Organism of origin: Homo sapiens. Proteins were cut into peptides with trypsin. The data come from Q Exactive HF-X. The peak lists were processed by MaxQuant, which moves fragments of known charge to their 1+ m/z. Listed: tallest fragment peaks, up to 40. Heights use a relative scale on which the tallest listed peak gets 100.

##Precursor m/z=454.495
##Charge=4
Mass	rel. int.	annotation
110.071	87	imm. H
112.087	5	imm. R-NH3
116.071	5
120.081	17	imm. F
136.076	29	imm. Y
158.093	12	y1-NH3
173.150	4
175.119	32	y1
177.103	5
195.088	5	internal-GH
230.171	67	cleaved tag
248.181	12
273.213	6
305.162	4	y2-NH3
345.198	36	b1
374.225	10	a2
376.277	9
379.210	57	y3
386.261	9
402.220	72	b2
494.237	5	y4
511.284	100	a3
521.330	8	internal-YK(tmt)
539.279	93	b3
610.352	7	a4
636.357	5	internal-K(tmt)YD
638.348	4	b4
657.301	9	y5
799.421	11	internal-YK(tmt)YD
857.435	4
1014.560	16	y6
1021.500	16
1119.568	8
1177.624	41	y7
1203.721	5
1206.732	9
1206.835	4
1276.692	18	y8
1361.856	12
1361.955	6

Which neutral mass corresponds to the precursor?
It is 1813.951 Da, since (m/z − 1.00728) × 4 gives that value.

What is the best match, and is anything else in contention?
1. (tmt)-N(deam)GHVYK(tmt)YDGFR, very strong, 99%